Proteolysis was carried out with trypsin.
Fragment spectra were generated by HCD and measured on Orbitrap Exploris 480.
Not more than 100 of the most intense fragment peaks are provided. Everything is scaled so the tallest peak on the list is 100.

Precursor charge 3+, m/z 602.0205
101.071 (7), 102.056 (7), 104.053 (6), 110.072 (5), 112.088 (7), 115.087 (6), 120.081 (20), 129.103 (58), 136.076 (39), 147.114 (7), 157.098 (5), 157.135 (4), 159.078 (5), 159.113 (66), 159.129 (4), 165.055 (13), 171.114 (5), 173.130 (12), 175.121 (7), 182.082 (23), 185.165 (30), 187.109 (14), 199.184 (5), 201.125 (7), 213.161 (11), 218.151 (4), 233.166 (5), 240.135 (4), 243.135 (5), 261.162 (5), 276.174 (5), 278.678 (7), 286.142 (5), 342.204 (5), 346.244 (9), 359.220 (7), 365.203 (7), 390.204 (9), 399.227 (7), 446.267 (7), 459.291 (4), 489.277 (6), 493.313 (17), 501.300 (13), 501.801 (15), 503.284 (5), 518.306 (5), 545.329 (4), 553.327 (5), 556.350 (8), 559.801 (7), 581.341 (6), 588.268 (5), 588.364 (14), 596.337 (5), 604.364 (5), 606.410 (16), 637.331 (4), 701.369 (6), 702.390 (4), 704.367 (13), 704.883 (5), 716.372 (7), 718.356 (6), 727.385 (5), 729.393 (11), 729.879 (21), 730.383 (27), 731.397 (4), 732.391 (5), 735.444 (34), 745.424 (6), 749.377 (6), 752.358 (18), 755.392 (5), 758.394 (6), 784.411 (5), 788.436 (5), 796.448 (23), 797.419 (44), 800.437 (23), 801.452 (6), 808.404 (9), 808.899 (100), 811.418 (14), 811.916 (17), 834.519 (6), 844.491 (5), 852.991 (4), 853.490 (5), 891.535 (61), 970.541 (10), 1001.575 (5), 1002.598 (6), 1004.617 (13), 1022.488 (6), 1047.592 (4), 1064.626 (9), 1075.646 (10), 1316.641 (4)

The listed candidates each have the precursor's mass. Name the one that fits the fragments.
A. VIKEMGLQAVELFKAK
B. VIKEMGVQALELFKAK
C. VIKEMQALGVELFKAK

Answer: C

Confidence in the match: 99%
Assigned peaks: 101.071 [immonium Q]; 102.056 [immonium E]; 104.053 [immonium M]; 120.081 [immonium F]; 129.103 [y1-H2O]; 147.114 [y1]; 185.165 [a2]; 201.125 [y2-NH3]; 213.161 [b2]; 218.151 [y2]; 286.142 [GVE internal]; 342.204 [VEL internal]; 346.244 [y3]; 359.220 [y6-H2O^2+]; 365.203 [b6^2+]; 390.204 [ELF internal]; 399.227 [LGVE internal]; 446.267 [y8^2+]; 493.313 [y4]; 596.337 [precursor-NH3^3+]; 729.393 [b6]; 732.391 [y13^2+]; 735.444 [y6]; 796.448 [y14^2+]; 800.437 [b7]; 834.519 [y7]; 844.491 [y15-NH3^2+]; 852.991 [y15^2+]; 853.490 [y15^2+ isotope]; 891.535 [y8]; 970.541 [b9]; 1004.617 [y9]; 1075.646 [y10]